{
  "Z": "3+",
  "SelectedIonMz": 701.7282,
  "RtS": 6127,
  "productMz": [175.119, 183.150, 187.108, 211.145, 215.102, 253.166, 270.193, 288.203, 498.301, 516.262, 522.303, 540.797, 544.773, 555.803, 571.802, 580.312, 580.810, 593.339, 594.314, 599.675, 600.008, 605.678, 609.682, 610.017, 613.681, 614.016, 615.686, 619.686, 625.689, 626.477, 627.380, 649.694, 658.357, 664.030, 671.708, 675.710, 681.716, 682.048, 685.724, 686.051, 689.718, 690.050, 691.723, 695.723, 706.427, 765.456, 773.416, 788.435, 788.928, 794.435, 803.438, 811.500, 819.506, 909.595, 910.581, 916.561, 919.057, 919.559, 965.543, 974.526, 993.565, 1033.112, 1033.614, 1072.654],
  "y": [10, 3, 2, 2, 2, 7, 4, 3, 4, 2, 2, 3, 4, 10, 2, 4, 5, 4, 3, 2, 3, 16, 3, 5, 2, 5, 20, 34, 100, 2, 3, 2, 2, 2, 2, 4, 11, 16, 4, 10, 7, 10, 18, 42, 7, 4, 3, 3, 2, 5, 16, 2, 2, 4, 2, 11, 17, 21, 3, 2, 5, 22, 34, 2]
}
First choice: IDLRPVLGEGVPILASFLR + a calcium ion in place of two protons (+37.947 Da) (site open), probable
Measured neutral mass: 2102.163 Da
Peak assignments:
m/z 175.119: y(1)
m/z 270.193: y(2)-H2O
m/z 288.203: y(2)
m/z 498.301: b(4)
m/z 516.262: b(9)^2
m/z 522.303: y(4)
m/z 544.773: b(10)^2
m/z 593.339: y(5)
m/z 594.314: b(11)^2
m/z 625.689: y(17)^3
m/z 664.030: y(18)^3
m/z 695.723: precursor-H2O^3
m/z 706.427: y(6)
m/z 794.435: y(15)-H2O^2
m/z 803.438: y(15)^2
m/z 819.506: y(7)
m/z 916.561: y(8)
m/z 1072.654: y(10)

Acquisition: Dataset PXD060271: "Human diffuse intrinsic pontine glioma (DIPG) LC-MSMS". Source species: Homo sapiens. Sample details: material: cells; extract: anti-Flag immunoprecipitation. Proteolysis was carried out with trypsin. Setup: Q Exactive HF, HCD.